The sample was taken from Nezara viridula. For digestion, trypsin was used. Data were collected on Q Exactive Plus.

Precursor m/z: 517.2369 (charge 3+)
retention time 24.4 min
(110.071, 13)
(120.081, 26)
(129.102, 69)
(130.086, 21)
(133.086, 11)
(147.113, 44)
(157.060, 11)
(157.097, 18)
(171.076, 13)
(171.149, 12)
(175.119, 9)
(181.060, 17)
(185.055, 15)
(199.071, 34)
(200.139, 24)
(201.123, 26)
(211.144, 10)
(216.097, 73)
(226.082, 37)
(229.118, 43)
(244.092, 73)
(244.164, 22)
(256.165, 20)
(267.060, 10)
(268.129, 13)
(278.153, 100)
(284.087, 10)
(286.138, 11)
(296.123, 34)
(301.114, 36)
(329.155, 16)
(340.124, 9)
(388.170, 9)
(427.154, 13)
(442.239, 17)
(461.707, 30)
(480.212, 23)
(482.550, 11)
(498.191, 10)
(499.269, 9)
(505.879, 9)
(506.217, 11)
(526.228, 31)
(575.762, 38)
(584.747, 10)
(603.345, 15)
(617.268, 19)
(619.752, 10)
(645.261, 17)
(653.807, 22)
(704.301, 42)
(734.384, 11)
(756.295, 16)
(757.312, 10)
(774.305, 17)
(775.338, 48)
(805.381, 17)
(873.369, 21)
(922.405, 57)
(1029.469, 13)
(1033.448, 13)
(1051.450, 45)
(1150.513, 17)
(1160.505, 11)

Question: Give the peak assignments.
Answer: 278.153 y2, 216.097 a2, 244.092 b2, 129.102 y1-H2O, 922.405 y8, 775.338 y7, 1051.450 y9, 147.113 y1, 229.118 internal VE, 704.301 y6, 575.762 y10(2+), 226.082 b2-H2O, 301.114 b3, 526.228 y9(2+), 461.707 y8(2+), 201.123 internal VE-CO, 120.081 Imm-F, 480.212 y4, 653.807 y12(2+), 130.086 y1-NH3, 256.165 internal GVV, 617.268 y5, 157.097 internal GV, 1150.513 y10, 268.129 internal EGV-H2O, 110.071 Imm-H, 427.154 internal SHSD, 286.138 internal EGV, 284.087 b3-NH3, 340.124 internal HSD, 388.170 y7(2+)

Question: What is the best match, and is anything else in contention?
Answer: NEGVVEFASHSDMK 0.99

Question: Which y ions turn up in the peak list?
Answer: y1, y2, y4, y5, y6, y7, y8, y9, y10 and y12.

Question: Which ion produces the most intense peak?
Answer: The peak at m/z 278.153 belongs to y2, i.e. the last 2 residues (MK), charge 1+.

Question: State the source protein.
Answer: RRM domain-containing protein (NEZAVI_LOCUS10072, A0A9P0HFM0), residues 161 to 174.